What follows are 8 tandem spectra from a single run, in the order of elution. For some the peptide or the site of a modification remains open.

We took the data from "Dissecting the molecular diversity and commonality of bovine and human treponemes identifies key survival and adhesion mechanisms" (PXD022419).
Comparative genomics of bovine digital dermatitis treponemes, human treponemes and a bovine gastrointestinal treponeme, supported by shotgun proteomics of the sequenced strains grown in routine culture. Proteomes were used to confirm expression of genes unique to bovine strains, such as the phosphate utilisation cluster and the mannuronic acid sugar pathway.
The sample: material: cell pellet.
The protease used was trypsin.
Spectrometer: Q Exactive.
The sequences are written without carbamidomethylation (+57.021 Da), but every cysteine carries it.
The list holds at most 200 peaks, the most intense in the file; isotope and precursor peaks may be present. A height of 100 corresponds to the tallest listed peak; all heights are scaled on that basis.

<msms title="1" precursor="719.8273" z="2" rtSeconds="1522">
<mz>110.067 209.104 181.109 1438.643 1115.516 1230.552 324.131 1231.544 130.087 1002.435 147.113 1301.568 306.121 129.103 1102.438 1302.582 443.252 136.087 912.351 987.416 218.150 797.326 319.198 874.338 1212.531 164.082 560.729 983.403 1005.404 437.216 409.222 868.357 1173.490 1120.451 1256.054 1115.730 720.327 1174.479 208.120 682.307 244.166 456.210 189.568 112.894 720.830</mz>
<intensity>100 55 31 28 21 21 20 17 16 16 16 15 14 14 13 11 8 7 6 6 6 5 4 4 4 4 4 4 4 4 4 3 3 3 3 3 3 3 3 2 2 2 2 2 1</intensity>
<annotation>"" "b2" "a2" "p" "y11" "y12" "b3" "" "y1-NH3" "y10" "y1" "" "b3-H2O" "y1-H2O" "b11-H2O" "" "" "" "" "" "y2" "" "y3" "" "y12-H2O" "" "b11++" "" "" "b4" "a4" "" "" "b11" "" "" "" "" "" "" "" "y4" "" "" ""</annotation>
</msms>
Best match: HADISSSGLDDTAK, carrying a sodium ion in place of a proton (+21.982 Da) at an undetermined site 0.90
Measured neutral mass: 1437.640 Da

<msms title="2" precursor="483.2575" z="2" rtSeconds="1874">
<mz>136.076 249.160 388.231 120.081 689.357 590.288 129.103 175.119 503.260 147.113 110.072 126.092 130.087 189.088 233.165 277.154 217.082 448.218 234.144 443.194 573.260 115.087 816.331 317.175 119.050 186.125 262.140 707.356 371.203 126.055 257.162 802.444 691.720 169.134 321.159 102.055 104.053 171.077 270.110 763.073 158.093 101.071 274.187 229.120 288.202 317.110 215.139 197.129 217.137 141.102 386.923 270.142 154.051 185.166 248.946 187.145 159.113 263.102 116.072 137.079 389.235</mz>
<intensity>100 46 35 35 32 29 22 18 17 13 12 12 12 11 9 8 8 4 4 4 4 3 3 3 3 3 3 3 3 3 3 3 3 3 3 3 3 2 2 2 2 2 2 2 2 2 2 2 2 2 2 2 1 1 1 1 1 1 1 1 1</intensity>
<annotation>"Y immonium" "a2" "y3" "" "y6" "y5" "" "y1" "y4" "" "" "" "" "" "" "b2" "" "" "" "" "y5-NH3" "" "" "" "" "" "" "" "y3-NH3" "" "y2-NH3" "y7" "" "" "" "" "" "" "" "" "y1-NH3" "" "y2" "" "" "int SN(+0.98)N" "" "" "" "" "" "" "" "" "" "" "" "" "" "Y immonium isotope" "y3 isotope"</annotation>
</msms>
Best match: YLVSN(+0.98)NVR 0.98
Modified residues: deamidation on N5
Bond coverage: 7 of 7
Source protein: Glyoxalase family protein (FUT82_05250, A0A0B7GVR9)
Measured neutral mass: 964.500 Da
Residues whose order the peaks leave open: none

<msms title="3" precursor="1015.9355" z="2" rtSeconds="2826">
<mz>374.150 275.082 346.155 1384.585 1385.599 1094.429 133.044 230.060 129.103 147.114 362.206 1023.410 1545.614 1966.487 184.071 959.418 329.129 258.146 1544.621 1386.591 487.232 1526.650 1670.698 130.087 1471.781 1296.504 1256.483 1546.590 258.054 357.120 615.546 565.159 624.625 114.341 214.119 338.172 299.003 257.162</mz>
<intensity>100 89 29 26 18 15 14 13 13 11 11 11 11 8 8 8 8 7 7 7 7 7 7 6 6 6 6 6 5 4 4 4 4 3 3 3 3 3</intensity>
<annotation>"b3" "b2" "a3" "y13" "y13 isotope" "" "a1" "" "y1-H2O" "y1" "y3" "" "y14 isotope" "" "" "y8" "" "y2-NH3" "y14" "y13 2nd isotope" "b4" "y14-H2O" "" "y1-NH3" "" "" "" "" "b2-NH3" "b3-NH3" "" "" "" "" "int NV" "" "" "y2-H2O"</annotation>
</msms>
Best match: CNVICPGGVDTEVMDSQK with a sodium ion in place of a proton (+21.982 Da); the site is not settled 0.40
Measured neutral mass: 2029.856 Da

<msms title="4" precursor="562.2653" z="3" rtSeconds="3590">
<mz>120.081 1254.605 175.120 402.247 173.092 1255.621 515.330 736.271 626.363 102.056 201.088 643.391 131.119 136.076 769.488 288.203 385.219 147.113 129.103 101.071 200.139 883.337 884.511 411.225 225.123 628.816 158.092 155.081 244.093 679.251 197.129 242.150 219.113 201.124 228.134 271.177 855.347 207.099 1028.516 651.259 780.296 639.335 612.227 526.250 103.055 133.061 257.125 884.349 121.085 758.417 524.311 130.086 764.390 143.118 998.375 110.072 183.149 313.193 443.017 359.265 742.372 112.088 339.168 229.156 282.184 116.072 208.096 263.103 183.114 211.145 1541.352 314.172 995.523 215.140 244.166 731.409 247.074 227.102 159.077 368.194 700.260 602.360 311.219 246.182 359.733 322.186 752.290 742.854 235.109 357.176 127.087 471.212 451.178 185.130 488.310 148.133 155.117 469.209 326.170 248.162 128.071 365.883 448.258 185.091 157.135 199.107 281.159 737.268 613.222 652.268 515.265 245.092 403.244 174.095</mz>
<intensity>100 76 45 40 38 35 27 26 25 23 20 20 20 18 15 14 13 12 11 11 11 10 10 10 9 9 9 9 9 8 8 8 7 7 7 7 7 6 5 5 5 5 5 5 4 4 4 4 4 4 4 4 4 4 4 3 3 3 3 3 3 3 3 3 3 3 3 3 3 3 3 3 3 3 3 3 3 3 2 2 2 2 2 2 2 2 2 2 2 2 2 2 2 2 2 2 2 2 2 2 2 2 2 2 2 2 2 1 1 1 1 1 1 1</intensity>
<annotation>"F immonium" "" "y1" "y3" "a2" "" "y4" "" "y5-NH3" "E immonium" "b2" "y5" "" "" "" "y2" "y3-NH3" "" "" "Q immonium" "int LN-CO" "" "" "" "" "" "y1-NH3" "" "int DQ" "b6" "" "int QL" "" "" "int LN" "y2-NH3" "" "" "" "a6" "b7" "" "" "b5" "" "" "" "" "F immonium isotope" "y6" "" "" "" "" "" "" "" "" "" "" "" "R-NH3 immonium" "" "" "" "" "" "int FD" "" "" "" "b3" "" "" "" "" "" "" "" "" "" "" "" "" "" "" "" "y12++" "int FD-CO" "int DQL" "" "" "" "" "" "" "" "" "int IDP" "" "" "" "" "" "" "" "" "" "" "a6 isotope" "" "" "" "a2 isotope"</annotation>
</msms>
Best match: AEIDPETFDQLNIR plus an aluminium ion in place of three protons (+23.958 Da), site not determined 0.90
Measured neutral mass: 1683.774 Da

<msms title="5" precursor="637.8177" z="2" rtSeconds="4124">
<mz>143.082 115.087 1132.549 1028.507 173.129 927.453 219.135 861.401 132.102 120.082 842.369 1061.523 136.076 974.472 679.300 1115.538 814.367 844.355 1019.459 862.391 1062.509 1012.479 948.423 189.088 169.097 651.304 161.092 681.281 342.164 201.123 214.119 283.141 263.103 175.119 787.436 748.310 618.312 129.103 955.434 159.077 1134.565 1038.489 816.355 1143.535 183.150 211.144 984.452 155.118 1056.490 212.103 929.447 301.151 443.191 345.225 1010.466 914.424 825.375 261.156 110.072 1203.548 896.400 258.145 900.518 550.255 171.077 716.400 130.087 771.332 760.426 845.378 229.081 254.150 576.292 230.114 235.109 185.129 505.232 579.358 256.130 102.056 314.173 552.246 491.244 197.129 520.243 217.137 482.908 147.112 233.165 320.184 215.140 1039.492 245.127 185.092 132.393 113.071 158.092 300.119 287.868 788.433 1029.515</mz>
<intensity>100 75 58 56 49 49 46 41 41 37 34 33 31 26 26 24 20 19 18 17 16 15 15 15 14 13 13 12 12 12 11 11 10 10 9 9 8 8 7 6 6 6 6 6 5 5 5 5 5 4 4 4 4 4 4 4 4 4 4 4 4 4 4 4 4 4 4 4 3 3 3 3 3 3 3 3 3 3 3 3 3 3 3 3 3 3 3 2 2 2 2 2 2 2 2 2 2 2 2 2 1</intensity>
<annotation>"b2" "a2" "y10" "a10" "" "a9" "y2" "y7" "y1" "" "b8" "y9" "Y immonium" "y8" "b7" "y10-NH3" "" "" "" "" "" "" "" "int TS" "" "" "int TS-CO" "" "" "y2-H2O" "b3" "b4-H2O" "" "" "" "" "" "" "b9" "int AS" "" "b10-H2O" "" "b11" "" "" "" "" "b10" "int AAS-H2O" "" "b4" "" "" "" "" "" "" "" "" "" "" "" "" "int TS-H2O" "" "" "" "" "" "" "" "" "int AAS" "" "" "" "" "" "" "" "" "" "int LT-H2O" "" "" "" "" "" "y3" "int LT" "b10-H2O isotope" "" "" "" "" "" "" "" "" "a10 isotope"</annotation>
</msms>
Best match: AAASINEYLTSI, carrying a sodium ion in place of a proton (+21.982 Da) at an undetermined site 0.90
Source protein: NADPH-dependent glutamate synthase (sudA, A0A0B7GTF1)
Measured neutral mass: 1273.621 Da

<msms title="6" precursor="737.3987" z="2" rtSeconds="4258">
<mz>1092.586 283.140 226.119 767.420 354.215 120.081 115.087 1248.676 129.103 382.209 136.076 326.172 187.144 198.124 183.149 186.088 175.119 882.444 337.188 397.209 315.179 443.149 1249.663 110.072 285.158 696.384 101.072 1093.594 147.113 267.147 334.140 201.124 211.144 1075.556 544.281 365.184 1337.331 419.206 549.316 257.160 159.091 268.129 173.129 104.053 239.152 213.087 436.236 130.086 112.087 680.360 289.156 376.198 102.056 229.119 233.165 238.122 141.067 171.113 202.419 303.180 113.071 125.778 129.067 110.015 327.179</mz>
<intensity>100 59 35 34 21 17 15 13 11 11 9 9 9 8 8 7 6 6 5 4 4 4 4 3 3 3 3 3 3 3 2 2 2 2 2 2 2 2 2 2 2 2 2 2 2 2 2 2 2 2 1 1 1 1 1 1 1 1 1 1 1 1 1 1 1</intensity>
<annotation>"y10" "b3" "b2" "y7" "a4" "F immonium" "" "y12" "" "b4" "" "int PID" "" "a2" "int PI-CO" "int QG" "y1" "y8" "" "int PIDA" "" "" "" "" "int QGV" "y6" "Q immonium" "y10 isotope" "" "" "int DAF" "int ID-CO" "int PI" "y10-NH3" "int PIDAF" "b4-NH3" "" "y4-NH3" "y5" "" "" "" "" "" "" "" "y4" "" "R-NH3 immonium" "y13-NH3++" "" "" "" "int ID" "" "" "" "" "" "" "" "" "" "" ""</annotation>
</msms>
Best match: PQGVPIDAFLFGGR 0.99
Modified residues: none
Bond coverage: 9 of 13
Source protein: Phosphoenolpyruvate carboxykinase [GTP] (pckG, A0A0B7H049)
Measured neutral mass: 1472.783 Da
Residues whose order the peaks leave open: P1-Q2, P5-I6, F11-G13

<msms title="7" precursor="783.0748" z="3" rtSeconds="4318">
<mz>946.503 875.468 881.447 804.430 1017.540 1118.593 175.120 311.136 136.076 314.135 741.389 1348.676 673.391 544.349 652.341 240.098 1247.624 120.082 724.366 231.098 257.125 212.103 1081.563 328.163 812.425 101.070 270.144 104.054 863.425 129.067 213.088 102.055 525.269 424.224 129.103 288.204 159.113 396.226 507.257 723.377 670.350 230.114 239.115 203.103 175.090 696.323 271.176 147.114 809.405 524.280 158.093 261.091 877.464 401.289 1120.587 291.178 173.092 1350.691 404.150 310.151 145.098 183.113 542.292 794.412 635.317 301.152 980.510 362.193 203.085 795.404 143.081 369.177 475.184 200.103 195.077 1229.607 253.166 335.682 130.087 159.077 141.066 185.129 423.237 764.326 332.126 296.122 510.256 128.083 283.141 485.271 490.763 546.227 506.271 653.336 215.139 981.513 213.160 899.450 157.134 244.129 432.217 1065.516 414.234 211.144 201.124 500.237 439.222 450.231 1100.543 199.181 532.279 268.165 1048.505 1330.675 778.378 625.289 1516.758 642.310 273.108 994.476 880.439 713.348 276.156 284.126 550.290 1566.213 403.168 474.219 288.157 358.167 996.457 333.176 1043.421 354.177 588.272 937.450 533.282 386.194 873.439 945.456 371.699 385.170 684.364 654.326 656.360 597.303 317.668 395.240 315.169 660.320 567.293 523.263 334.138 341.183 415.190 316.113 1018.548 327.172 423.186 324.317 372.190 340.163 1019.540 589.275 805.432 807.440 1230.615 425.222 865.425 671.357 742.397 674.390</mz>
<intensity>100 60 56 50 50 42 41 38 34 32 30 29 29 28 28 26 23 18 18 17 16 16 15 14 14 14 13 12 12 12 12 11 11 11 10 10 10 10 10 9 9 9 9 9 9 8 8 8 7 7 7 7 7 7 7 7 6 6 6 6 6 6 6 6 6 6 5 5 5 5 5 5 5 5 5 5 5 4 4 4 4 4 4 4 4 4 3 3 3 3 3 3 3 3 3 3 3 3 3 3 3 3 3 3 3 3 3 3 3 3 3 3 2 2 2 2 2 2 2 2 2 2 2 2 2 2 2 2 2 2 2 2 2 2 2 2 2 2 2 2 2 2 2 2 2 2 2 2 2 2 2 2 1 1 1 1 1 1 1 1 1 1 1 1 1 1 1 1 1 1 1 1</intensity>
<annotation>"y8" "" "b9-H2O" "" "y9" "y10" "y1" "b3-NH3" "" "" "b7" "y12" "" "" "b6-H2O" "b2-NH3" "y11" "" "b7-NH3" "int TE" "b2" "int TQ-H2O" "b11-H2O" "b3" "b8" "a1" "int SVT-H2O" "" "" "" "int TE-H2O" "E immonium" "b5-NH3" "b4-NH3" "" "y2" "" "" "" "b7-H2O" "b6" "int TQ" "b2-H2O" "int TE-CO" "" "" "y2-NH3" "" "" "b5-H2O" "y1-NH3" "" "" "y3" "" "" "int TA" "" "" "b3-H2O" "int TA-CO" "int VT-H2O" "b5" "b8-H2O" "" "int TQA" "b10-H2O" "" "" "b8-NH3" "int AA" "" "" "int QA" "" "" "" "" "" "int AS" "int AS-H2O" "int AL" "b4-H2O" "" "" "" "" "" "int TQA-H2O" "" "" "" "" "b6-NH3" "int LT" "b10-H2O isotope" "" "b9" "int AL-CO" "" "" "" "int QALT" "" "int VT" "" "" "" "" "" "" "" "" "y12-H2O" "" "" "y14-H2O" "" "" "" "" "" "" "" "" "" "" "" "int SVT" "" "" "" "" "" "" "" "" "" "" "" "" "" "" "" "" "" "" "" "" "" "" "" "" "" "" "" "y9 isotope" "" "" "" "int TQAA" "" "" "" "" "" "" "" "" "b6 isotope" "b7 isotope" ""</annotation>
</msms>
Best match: QQALTQAASVTETASTVEEIIR as its M+1 isotope 0.85
Modified residues: none
Bond coverage: 15 of 21
Source protein: Methyl-accepting chemotaxis protein (TPE_1408, S5ZZV9)
Measured neutral mass: 2346.203 Da (M+1 peak)
Residues whose order the peaks leave open: L4-T5, S15-E19

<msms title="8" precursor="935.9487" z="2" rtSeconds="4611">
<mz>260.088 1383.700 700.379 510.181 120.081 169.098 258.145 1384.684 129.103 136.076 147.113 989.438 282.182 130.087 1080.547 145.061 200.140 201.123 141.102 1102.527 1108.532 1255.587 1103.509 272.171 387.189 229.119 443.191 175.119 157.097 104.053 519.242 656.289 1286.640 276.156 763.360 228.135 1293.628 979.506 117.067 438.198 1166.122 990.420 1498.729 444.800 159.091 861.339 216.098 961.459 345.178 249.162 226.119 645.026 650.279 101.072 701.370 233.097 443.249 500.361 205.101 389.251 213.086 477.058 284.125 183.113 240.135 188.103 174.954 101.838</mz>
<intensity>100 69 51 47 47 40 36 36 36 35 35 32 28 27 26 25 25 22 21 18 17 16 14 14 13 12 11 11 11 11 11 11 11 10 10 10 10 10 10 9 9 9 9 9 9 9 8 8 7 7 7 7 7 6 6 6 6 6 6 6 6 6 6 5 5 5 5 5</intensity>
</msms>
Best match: unknown
Measured neutral mass: 1869.883 Da